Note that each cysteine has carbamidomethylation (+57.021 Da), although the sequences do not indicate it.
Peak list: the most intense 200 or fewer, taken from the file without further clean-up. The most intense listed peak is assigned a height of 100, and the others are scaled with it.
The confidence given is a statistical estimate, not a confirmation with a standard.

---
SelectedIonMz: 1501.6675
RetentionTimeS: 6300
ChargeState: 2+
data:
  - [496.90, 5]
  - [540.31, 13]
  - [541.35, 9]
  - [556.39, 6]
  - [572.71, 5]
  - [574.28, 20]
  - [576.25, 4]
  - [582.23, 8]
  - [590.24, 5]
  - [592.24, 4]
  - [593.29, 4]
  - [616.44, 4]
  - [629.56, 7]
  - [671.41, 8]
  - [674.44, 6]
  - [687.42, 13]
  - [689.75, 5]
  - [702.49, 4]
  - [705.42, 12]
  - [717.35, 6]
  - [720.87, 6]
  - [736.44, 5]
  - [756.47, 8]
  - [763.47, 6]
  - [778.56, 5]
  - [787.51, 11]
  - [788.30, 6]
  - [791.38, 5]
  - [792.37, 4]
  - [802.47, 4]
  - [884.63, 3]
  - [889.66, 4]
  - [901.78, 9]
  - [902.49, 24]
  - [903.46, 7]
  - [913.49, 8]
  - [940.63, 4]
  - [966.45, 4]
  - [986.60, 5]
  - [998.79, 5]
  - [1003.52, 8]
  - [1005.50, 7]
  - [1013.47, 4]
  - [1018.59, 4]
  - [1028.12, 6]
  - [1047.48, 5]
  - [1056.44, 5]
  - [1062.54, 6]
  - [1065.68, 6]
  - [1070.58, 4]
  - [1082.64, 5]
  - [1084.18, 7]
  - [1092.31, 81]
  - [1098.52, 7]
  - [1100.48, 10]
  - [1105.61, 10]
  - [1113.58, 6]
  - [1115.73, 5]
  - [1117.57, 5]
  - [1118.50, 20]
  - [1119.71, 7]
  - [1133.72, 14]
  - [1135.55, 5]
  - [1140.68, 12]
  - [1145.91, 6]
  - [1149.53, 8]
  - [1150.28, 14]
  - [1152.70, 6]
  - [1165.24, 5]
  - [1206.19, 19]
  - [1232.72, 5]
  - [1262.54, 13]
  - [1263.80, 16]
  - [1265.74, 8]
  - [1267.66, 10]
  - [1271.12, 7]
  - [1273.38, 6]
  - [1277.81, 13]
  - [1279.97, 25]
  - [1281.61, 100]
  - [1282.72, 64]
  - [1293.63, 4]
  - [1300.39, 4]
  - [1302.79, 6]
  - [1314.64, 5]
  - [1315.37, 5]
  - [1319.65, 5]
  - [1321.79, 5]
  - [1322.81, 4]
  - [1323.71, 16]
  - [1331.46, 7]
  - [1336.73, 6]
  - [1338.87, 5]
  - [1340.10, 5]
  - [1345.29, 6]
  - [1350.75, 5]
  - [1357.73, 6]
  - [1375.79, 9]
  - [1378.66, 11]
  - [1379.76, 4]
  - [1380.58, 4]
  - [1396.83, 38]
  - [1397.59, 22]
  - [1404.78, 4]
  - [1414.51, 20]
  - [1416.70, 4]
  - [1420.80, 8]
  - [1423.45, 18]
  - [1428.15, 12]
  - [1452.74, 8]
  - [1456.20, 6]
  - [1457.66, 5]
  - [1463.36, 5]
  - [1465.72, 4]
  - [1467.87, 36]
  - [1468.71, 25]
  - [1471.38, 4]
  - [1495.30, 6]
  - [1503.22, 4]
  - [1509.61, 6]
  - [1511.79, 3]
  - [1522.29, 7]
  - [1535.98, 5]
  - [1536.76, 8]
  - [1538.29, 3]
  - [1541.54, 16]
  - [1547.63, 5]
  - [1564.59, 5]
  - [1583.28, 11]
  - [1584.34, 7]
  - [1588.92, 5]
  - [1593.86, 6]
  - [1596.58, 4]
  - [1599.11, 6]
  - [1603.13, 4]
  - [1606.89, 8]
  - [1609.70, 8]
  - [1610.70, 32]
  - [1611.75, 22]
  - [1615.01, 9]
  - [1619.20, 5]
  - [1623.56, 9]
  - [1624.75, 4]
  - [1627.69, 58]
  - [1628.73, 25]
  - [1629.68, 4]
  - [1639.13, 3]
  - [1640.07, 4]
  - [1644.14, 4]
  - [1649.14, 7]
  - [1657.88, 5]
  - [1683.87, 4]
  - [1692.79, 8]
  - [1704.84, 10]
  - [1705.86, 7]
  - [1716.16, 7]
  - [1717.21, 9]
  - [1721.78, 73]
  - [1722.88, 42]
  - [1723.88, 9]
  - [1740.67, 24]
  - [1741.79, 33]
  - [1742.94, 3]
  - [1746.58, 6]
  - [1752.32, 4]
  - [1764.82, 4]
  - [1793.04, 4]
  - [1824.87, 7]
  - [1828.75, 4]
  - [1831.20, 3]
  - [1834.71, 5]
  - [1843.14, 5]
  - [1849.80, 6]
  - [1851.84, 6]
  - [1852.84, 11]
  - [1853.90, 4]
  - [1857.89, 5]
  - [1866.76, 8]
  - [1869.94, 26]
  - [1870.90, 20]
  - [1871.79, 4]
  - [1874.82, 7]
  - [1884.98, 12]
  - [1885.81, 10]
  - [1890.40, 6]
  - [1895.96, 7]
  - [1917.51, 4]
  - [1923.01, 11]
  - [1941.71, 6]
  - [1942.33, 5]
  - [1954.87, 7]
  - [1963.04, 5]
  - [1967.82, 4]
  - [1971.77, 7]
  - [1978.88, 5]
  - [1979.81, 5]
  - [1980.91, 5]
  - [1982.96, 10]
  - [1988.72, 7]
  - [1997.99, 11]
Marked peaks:
y4: 540.31
b5-H2O: 574.28
b5: 592.24
y5 or b6-H2O: 687.42
b6: 705.42
b7-H2O: 802.47
y7: 902.49
y7 13C: 903.46
b9: 1005.50
y8-H2O: 1013.47
y18 2+: 1092.31
y9-H2O: 1100.48
a10: 1105.61
y9: 1118.50
b10: 1133.72
y19-H2O 2+: 1140.68
y19 2+ or b20-H2O 2+: 1149.53
y20 2+: 1206.19
b11: 1262.54
y10: 1281.61
y10 13C: 1282.72
b12-H2O: 1357.73
b12: 1375.79
y11-H2O: 1378.66
y11-H2O 13C: 1379.76
y11: 1396.83
y24 2+: 1423.45
y12: 1467.87
y12 13C: 1468.71
y13-H2O: 1609.70
y13-NH3: 1610.70
y13-NH3 13C: 1611.75
y13: 1627.69
y13 13C: 1628.73
b15-NH3: 1704.84
b15-NH3 13C: 1705.86
b15: 1721.78
b15 13C: 1722.88
y14: 1740.67
y14 13C: 1741.79
y15-H2O: 1851.84
y15-NH3: 1852.84
y15-NH3 13C: 1853.90
b16-H2O: 1866.76
y15: 1869.94
y15 13C: 1870.90
b16: 1884.98
b16 13C: 1885.81
b17-NH3: 1954.87
y16: 1997.99
Shortlist: {"[Formyl]-ELSSFIDKGQELCADYSENTFTEYK": 0.70, "ELS[Formyl]SFIDKGQELCADYSENTFTEYK": 0.05, "ELSS[Formyl]FIDKGQELCADYSENTFTEYK": 0.05}
The doubt is over which residue is modified.
Species: Homo sapiens
Neutral mass: 3001.320 Da

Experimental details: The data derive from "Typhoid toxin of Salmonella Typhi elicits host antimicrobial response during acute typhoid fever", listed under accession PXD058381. Organism of origin: Homo sapiens. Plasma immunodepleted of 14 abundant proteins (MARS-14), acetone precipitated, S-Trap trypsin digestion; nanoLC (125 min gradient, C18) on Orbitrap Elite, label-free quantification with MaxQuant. Conditions of this sample: material: blood plasma, immunodepleted of 14 abundant proteins. For digestion, trypsin was used. Setup: LTQ Orbitrap Elite, CID. MS2 resolution: low (0.5 m/z tolerance).